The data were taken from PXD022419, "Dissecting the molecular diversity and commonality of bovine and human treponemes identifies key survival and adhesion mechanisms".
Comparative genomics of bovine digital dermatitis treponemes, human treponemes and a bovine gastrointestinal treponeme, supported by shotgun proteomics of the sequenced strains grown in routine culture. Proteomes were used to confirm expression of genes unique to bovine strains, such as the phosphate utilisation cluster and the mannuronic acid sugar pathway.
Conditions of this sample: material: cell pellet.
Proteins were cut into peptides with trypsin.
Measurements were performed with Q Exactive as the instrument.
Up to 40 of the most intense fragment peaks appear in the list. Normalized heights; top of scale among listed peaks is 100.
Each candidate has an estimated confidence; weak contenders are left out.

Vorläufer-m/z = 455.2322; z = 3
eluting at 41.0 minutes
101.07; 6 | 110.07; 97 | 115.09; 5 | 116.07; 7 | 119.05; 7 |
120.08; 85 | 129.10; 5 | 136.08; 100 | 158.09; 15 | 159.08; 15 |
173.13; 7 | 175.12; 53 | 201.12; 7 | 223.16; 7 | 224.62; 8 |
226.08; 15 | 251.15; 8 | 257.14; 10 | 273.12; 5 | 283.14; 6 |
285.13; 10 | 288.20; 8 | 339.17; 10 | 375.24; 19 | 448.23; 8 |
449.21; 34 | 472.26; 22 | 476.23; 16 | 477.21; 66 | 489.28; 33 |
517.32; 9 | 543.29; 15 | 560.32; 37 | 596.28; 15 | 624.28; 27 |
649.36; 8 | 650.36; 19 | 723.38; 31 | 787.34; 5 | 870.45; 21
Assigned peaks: 136.08 (immonium Y), 110.07 (immonium H), 120.08 (immonium F), 477.21 (b4-NH3), 175.12 (y1), 560.32 (y5), 489.28 (y4), 723.38 (y6), 624.28 (b5-NH3), 472.26 (y4-NH3), 870.45 (y7), 375.24 (y3), 476.23 (b4-H2O), 158.09 (y1-NH3), 226.08 (b2-H2O), 543.29 (y5-NH3), 285.13 (internal HF), 339.17 (b3-H2O), 257.14 (internal HF-CO), 288.20 (y2), 251.15 (internal IH), 173.13 (internal SL-CO), 223.16 (internal IH-CO), 201.12 (internal SL), 101.07 (a1), 273.12 (internal ANS), 787.34 (b6-NH3)
Interpretation: QDIHFYANSLR
Match confidence: firm
Modifications: none
Elemental formula: C61H90N18O18
Precursor error: +4.9 ppm
Matched intensity: 83%
Bond coverage: 7 of 10
Order taken from the database: Q1-H4